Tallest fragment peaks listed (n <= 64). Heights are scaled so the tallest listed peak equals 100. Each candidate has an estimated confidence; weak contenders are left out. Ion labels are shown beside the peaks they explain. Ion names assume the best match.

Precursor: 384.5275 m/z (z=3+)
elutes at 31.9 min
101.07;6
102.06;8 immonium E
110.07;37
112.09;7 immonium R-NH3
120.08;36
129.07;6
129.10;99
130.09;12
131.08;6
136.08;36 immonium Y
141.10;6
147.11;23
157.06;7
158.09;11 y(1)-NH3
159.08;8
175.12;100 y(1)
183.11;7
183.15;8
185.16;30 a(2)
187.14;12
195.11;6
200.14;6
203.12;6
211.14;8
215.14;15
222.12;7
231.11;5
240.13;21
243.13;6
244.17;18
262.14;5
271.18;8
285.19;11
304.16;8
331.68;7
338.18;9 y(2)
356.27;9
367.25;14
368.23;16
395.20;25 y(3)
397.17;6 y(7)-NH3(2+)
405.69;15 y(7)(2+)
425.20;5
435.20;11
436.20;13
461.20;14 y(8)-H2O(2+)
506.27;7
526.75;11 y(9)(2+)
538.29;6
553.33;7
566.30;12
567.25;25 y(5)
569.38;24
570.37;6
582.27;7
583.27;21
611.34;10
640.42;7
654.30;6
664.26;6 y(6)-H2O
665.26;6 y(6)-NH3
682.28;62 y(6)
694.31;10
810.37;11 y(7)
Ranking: {"VLEKN(deam)GDGYR": 0.99}
Modified residues: deamidation on N5 | Chemical formula: C49H78N14O18 | Monoisotopic mass: 1150.5619 Da | Mass error: -1.0 ppm | Share of listed intensity explained: 39% | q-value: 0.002 | Neutral mass: 1150.561 Da | Order taken from the database: L2-E3, G6-D7

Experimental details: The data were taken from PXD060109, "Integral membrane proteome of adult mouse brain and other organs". This sample is of Mus musculus origin. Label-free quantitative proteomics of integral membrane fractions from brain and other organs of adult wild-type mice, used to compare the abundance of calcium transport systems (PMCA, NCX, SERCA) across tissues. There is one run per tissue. The sample: genotype: wild type; material: intestine; extract: integral membrane fraction (carbonate-extracted); time: adult. Proteins were proteolysed with trypsin.